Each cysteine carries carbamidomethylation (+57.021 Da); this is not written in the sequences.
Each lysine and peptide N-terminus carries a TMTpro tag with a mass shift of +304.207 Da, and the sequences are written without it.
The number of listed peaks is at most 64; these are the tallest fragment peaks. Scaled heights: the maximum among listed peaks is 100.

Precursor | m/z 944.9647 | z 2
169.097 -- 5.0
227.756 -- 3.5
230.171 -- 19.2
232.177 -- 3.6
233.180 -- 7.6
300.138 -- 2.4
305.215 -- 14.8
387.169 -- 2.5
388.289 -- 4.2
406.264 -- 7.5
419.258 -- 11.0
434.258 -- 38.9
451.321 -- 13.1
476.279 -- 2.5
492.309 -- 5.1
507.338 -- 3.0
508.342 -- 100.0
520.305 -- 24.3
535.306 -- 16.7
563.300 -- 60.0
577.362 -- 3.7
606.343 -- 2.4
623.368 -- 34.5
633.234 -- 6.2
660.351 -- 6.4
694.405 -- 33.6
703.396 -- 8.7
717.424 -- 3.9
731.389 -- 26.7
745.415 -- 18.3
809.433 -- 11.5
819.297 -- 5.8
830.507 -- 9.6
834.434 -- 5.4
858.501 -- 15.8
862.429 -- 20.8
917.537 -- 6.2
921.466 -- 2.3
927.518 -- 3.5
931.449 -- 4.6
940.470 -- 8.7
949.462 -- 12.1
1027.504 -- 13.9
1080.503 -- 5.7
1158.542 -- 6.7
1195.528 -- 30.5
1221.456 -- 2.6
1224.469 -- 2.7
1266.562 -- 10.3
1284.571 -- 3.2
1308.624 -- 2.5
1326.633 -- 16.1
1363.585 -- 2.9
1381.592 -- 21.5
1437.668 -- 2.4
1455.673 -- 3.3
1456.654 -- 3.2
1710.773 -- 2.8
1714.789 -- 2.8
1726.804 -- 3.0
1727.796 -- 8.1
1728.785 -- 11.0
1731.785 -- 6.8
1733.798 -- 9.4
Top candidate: EEPAMSMDAN[+0.9840]GK
Reliability: 99%
Mods: deamidation on N10
Molecular formula: C66[13C]14H131N15[15N]4O28S2
Calculated mass: 1887.9203 Da
Intensity explained: 73%
Cleavages seen: 11 of 11
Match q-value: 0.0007
Precursor neutral mass: 1887.915 Da
Assigned peaks: 169.097 is int. PA | 300.138 is int. PAM | 305.215 is tag ion | 387.169 is int. PAMS | 406.264 is a1 | 434.258 is b1 | 451.321 is y1 | 508.342 is y2 | 535.306 is a2 | 563.300 is b2 | 606.343 is y3-NH3 | 623.368 is y3 | 633.234 is int. PAMSMD | 660.351 is b3 | 694.405 is y4 | 703.396 is a4 | 731.389 is b4 | 809.433 is y5 | 834.434 is a5 | 862.429 is b5 | 921.466 is a6 | 931.449 is b6-H2O | 940.470 is y6 | 949.462 is b6 | 1027.504 is y7 | 1080.503 is b7 | 1158.542 is y8 | 1195.528 is b8 | 1266.562 is b9 | 1308.624 is y10-H2O | 1326.633 is y10 | 1363.585 is b10-H2O | 1381.592 is b10 | 1437.668 is y11-H2O | 1455.673 is y11

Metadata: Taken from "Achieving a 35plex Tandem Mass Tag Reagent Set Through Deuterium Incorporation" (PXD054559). Source organism: Homo sapiens. The sample: material: cells. The sample was digested using trypsin. Fragmented using HCD.